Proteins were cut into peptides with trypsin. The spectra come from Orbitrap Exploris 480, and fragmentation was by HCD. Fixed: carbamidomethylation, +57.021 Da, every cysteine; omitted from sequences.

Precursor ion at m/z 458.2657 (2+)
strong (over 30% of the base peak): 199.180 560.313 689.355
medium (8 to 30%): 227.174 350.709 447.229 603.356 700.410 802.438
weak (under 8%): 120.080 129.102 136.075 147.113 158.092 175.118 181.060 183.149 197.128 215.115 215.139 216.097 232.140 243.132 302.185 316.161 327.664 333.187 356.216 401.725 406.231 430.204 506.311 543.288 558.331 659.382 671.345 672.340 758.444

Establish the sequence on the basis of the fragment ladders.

Precursor at m/z 458.2657 and 2+, hence neutral mass 914.517 Da.

y series | from C-terminus | start H2O + H+ (19.018):
y1 175.118: +156.100 = R
y2 232.140: +57.022 = G
y3 333.187: +101.047 = T
y4 447.229: +114.042 = N
y5 560.313: +113.084 = L/I
y6 689.355: +129.042 = E
y7 802.438: +113.083 = L/I
Going from the last y ion to the whole peptide (MH+): 113.09 = L/I

Series: b; read from: N-terminus; start: a proton (1.007):
b2 227.174: +226.167 = maybe L/I + L/I
b3 356.216: +129.042 = E

Spectrum assigned to LLELNTGR (calc. 914.519 Da). The mass differences alone cannot distinguish L from I.

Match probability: 0.99
Marked peaks:
| m/z | ion |
|---|---|
| 689.36 | y6 |
| 199.18 | a2 |
| 560.31 | y5 |
| 227.17 | b2 |
| 802.44 | y7 |
| 447.23 | y4 |
| 216.10 | internal-NT |
| 671.35 | y6-H2O |
| 333.19 | y3 |
| 243.13 | internal-LE |
| 175.12 | y1 |
| 356.22 | b3 |
| 215.14 | internal-LE-CO |
| 232.14 | y2 |
| 430.20 | y4-NH3 |
| 158.09 | y1-NH3 |
| 215.12 | y2-NH3 |
| 401.73 | y7++ |
| 543.29 | y5-NH3 |
| 316.16 | y3-NH3 |